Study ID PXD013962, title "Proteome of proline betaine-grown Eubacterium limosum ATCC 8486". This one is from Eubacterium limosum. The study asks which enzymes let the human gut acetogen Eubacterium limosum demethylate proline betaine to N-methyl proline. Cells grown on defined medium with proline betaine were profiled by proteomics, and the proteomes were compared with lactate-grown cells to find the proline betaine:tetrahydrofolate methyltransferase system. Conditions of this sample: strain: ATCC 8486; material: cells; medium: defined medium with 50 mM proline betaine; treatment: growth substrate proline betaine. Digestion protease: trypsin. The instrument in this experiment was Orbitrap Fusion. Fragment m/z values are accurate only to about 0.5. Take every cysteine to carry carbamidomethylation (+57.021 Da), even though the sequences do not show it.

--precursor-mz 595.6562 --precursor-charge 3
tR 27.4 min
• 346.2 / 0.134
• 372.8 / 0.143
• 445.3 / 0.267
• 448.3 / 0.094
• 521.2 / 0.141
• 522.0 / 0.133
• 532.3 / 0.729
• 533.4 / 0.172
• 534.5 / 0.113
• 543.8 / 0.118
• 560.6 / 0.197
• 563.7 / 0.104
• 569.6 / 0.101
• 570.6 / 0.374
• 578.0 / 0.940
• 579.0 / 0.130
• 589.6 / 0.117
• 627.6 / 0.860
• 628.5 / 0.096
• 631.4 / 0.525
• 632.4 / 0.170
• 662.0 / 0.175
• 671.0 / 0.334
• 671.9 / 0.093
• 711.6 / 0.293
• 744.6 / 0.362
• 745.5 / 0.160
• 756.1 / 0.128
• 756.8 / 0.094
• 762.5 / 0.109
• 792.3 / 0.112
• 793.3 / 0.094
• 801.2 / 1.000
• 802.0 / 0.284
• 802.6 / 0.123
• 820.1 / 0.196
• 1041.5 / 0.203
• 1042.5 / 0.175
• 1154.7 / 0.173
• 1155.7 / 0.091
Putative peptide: AILFNHESEIVSVAQK (almost certain)
PTMs: none
Elemental formula: C80H129N21O25
Calculated mass: 1783.9468 Da
Error: -0.0 ppm
Intensity explained: 71%
Bond coverage: 7 of 15
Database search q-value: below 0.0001
Organism: Eubacterium limosum
Marked peaks:
  346.2 y3
  532.3 y5
  631.4 y6
  372.8 y7++
  801.2 y14++
  1041.5 b9
  521.2 b9++
  1154.7 b10
  578.0 b10++
  627.6 b11++
  756.1 b14++
  820.1 b15++
  711.6 b13-H2O++
  445.3 y4 or b4
  662.0 b12-H2O++ or y12-H2O++
  671.0 y12++ or b12++
  744.6 y13++ or y7
  533.4 y5 13C
  632.4 y6 13C
  1155.7 b10 13C